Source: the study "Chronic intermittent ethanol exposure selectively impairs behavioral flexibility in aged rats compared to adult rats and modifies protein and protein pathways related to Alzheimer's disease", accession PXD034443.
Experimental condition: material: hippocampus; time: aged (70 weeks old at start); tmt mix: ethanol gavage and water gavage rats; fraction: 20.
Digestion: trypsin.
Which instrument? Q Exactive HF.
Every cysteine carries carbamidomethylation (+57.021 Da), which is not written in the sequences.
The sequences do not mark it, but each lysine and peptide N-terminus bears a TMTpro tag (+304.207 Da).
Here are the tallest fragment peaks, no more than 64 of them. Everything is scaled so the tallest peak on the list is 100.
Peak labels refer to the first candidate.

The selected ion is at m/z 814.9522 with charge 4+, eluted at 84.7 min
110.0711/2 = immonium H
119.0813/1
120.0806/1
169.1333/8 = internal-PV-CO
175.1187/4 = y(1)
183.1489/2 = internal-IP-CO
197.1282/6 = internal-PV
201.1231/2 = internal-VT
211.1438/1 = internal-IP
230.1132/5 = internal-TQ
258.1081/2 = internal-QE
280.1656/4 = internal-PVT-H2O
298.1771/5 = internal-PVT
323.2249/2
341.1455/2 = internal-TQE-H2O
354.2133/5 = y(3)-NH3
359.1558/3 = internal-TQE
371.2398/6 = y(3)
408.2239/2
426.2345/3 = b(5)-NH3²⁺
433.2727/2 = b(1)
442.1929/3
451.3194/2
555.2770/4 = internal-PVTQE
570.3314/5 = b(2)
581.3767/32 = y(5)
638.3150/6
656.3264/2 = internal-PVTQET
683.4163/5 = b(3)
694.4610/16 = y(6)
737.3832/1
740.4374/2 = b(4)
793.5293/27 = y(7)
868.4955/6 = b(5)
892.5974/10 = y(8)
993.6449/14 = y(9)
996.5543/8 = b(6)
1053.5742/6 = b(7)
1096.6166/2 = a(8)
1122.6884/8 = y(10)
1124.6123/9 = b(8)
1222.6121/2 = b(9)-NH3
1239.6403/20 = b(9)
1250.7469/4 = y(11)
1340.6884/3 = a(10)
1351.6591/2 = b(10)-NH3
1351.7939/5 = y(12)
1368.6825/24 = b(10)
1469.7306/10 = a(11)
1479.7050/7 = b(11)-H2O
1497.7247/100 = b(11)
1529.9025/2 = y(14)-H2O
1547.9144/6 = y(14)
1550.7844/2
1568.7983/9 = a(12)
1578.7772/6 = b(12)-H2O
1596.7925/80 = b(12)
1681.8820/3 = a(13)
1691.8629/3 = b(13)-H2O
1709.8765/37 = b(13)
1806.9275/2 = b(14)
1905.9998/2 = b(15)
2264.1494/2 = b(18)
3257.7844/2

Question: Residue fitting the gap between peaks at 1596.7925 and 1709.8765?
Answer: The peaks are 113.0840 apart, matching leucine or isoleucine (L/I) with residue mass 113.0841.

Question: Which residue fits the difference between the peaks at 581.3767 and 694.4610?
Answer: The gap comes to 113.0843. The residue that fits is leucine or isoleucine (L/I), residue mass 113.0841.

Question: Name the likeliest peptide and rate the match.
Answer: {"QHLGQQGADEEVIPVTQETVVLPIPVR": "99%"}